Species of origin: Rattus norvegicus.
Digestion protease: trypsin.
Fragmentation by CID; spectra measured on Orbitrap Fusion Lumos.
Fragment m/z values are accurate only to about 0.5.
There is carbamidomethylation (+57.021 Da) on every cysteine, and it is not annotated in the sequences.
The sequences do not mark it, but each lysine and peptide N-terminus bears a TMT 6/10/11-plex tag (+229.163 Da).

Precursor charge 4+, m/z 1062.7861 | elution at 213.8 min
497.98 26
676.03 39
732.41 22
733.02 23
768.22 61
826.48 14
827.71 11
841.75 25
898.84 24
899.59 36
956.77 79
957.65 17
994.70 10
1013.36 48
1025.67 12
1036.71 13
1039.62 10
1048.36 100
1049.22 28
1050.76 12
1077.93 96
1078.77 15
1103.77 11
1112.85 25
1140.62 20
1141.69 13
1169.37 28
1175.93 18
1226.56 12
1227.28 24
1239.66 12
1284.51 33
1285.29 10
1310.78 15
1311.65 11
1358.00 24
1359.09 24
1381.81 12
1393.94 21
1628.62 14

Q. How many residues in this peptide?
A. Peptide length = 34 residues.

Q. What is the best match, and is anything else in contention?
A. YKEDNIELAFDDLEPVTDDSVAAVDQASHQSLVR 0.99

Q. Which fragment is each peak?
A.
* 826.48 = y7+
* 1025.67 = y9+
* 1140.62 = y10+
* 1239.66 = y11+
* 1310.78 = y12+
* 1381.81 = y13+
* 899.59 = y17++
* 1048.36 = y20++
* 1112.85 = y21++
* 1169.37 = y22++
* 1284.51 = y24++
* 1358.00 = y25++
* 994.70 = b4+
* 497.98 = b4++
* 676.03 = b7++
* 768.22 = b9++
* 956.77 = b12++
* 1013.36 = b13++
* 1077.93 = b14++
* 1175.93 = b16++
* 1103.77 = y21-H2O++
* 732.41 = b8++ or b2-H2O+
* 1226.56 = y23++ or b17++
* 1141.69 = y10+ isotope
* 1311.65 = y12+ isotope

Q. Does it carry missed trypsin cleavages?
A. Yes, 1; the enzyme did not cut after K2.

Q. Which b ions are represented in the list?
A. b4, b7, b9, b12, b13, b14 and b16.

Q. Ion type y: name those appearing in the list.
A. y7, y9, y10, y11, y12, y13, y17, y20, y21, y22, y24 and y25.

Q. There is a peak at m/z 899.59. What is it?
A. Ion: y17++. m/z: 899.59. Corresponds to the last 17 residues (DDSVAAVDQASHQSLVR), charge 2+.